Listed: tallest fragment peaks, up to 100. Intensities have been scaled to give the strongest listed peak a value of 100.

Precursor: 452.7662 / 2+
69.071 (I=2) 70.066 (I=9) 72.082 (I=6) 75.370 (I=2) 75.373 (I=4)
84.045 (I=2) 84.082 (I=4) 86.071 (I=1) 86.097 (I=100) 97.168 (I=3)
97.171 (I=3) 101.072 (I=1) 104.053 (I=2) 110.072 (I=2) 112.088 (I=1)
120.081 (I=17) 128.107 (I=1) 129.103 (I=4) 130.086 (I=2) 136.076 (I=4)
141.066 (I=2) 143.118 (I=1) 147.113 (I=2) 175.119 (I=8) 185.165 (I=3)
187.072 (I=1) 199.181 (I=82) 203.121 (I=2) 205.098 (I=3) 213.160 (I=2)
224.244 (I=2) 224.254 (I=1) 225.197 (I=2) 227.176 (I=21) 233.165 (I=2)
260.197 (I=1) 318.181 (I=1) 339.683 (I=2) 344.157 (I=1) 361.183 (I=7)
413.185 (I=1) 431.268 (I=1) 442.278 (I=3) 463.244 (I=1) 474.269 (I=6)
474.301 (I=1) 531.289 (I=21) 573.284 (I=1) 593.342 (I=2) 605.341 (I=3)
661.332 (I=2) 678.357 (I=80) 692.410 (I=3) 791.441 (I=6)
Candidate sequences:
* LIFGIGER (99%)
Elemental formula: C42H69N11O11
Calculated monoisotopic mass: 903.5178 Da
Error: +0.0 ppm
Matched intensity: 81%
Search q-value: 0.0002
Protein match: Symplekin (Sym, Q8MSU4)
Protein positions: 643-650
Fragment matches:
y1 +R 175.119
y3 +GE 361.183
y4 +I 474.269
y5 +G 531.289
y6 +F 678.357
y6++ 339.683
y7 +I 791.441
b2 +LI 227.176
b4 +FG 431.268
y3-NH3 344.157
y6-NH3 661.332
a2 199.181
int(GE) 187.072
int(FG) 205.098
int(IFG) 318.181
immonium E-H2O 84.045
immonium L/I 86.097
immonium R-NH3 112.088
immonium F 120.081

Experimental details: Derived from Drosophila melanogaster. Sample conditions: strain: S2R+; material: cells; genotype: control knockdown (lacZ dsRNA). Proteins were digested with trypsin. MS instrument: Q Exactive Plus | fragmentation: HCD.